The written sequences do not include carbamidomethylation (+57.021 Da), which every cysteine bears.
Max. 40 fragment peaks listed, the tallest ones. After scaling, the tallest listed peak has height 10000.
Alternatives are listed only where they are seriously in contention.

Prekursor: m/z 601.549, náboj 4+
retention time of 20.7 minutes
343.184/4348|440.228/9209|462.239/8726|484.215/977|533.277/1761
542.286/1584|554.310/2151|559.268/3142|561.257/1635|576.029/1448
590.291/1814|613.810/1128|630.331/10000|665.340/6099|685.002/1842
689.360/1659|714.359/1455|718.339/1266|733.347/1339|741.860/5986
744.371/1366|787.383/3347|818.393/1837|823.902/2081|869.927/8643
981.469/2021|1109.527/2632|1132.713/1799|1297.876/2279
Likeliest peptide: ARDPPQPAFHHVEYQPAPSMK
Est. probability: 90%
Mods: none
Matched intensity: 51%
Bond coverage: 5 of 20
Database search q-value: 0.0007
Residues the ladder does not order: A1-P4, P5-Q6, P7-Q15, P18-K21
Peak labels: 440.228 [b4]; 462.239 [y4]; 533.277 [y5]; 590.291 [internal PAFHH]; 630.331 [y6]; 665.340 [b6]; 689.360 [internal PAFHHV]; 869.927 [y15++]

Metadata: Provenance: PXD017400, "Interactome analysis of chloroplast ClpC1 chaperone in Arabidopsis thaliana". The sample is from Arabidopsis thaliana. Conditions of this sample: material: rosette leaf, StrepTactin affinity eluate. The peptides result from digestion with trypsin. The instrument used was Q Exactive.